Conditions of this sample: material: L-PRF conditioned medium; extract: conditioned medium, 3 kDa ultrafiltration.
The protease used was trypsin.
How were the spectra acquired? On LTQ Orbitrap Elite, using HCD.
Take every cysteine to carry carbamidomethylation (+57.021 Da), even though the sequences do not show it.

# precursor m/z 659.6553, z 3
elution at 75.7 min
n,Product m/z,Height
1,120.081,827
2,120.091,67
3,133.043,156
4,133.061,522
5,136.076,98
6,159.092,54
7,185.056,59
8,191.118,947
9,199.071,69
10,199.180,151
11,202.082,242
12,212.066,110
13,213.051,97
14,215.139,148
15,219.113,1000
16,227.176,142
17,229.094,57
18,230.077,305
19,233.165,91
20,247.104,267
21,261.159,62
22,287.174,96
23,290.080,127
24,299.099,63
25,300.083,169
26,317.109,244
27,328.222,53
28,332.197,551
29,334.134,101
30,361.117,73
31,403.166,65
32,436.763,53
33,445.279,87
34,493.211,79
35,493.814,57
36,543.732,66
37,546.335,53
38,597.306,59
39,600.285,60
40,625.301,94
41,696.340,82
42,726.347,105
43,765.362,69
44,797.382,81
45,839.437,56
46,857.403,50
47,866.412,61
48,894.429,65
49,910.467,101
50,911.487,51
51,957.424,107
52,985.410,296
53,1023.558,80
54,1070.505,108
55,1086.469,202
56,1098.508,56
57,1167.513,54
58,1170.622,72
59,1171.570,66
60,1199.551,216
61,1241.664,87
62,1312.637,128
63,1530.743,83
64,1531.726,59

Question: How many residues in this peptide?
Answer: The peptide has 17 residues.

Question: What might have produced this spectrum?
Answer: AFLLTPRNQEACELSNN (confident)

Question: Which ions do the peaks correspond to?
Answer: imm. F (120.08); imm. C(cam) (133.04); y1 (133.06); a2 (191.12); LL-CO internal (199.18); SN internal (202.08); LT internal (215.14); b2 (219.11); LL internal (227.18); y2-H2O (229.09); y2-NH3 (230.08); FL-CO internal (233.17); y2 (247.10); FL internal (261.16); CE internal (290.08); y3-NH3 (317.11); LLT internal (328.22); b3 (332.20); y3 (334.13); EAC internal (361.12); CEL internal (403.17); b4 (445.28); b5 (546.34); PRNQE internal (625.30); PRNQEA internal (696.34); b15-NH3++ (857.40); b9-H2O (1023.56); b10 (1170.62); b11 (1241.66); b13 (1530.74)